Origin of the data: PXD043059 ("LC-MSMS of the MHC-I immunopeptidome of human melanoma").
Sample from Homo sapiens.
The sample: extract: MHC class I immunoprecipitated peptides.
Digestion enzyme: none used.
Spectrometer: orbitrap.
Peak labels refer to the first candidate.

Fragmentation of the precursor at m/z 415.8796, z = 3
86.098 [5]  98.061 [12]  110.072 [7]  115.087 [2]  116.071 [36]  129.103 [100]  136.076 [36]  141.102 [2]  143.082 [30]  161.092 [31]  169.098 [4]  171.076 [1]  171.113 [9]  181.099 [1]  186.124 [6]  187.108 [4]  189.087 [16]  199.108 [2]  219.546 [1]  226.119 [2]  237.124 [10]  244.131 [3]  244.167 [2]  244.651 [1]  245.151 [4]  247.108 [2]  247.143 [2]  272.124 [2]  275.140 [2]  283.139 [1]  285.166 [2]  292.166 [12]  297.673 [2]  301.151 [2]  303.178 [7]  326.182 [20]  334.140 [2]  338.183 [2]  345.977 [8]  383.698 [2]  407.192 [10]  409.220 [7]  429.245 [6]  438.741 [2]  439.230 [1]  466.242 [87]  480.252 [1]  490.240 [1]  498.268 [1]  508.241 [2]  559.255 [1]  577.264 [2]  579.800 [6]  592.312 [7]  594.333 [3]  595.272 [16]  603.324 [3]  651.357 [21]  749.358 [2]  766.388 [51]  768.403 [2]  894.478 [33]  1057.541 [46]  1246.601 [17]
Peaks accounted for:
136.076: Y immonium
161.092: a2
171.076: b2-H2O
186.124: GK internal
189.087: b2
244.131: KD internal
285.166: GAR internal
292.166: YK internal
297.673: y5++
301.151: KDG internal
326.182: y6++
334.140: b3-H2O
338.183: y2
383.698: y7++
407.192: YKD internal
409.220: y3
429.245: KDGK internal
438.741: y8-H2O++
439.230: y8-NH3++
466.242: y4
480.252: b4
508.241: TYKD internal
577.264: b5-H2O
579.800: y10++
594.333: y5
595.272: b5
651.357: y6
749.358: y7-NH3
766.388: y7
894.478: y8
1057.541: y9
Call: STYKDGKGARY
Match confidence: 0.99
Theoretical neutral mass: 1244.6149 Da; Matched intensity: 60%; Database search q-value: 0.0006; Protein's organism: Homo sapiens; Measured neutral mass: 1244.617 Da